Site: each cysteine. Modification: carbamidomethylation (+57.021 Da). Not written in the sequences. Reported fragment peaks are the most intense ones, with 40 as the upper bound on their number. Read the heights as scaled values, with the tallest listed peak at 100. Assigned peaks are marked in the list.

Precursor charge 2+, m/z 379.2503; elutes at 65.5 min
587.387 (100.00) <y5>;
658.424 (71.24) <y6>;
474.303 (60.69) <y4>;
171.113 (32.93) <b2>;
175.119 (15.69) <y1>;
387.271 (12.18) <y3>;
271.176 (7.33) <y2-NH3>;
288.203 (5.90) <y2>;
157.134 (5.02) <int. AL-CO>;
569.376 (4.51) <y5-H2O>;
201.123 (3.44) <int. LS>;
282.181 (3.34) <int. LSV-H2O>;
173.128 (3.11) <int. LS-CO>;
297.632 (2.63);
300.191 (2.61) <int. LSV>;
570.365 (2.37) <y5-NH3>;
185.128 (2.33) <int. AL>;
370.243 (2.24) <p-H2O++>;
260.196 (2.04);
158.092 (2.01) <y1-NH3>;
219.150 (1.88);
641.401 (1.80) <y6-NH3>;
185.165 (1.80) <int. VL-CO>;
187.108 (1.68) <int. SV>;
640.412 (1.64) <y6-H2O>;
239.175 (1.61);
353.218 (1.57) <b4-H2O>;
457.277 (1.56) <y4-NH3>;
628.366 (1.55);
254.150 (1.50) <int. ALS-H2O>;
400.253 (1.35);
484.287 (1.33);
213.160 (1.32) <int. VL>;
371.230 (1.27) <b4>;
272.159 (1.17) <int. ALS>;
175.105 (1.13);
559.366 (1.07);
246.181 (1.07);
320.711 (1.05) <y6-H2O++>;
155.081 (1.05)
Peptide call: VALSVLR (confident, 99%)
Molecular formula: C34H64N10O9
Mass error: +0.4 ppm
Intensity explained: 95%
Bonds covered: 6 of 6
Protein: Anthranilate phosphoribosyltransferase (trpD, O66576)
Neutral mass: 756.486 Da
Order not shown by the fragments: none

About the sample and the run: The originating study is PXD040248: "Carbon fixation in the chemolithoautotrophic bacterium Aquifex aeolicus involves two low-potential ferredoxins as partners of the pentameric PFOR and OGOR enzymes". Derived from Aquifex aeolicus. The digest was prepared with trypsin. Fragment spectra were generated by HCD and measured on Q Exactive.